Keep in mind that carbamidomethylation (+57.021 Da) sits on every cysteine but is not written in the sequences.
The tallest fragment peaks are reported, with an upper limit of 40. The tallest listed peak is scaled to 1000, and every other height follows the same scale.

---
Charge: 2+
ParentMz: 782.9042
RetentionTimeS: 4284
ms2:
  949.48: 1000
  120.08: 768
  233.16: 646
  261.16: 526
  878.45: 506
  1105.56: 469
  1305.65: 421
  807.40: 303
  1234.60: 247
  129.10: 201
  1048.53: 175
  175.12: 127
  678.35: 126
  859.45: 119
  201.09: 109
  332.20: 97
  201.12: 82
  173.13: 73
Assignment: LSASTFRDNIDAVR
Probability correct: 0.65
Other possibilities: anything else - 0.35
Neutral mass: 1563.794 Da
Peak assignments: {"175.12": "y1 +R", "201.12": "b2 +LS", "878.45": "b8", "1105.56": "b10 +NI", "173.13": "a2", "120.08": "F immonium"}

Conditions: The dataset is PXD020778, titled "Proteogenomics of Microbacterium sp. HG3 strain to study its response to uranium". The sample was obtained from Microbacterium sp. Sample details: strain: HG3. enzyme=trypsin. Which instrument? Q Exactive HF.